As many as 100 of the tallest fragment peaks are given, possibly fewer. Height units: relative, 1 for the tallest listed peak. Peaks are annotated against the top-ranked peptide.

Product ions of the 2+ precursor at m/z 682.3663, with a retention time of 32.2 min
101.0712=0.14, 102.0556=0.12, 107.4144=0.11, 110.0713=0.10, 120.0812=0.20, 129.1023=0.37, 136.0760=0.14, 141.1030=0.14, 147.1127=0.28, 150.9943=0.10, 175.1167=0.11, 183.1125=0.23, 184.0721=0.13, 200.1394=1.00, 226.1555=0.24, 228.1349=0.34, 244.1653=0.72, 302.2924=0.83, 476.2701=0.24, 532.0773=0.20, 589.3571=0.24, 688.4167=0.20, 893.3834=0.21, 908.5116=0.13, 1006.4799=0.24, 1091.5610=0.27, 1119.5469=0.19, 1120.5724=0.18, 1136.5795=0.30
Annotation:
E immonium: 102.0556
y1-H2O: 129.1023
Y immonium: 136.0760
y1: 147.1127
a2: 200.1394
b2: 228.1349
y4: 476.2701
y5: 589.3571
y6: 688.4167
y8: 908.5116
y10-NH3: 1119.5469
y10: 1136.5795
ID: NLNNGYVLSIEK (confidence 99%)
Molecular formula: C60H98N16O20; Monoisotopic mass: 1362.7143 Da; Error: +2.7 ppm; Intensity explained: 46%

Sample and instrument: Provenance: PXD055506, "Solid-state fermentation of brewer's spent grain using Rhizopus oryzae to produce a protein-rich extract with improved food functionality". Organisms in this study: Hordeum vulgare and Rhizopus arrhizus. The sample: treatment: solid-state fermentation with Rhizopus oryzae; material: brewer's spent grain. The digesting enzyme was trypsin. How were the spectra acquired? On Q Exactive HF, using HCD.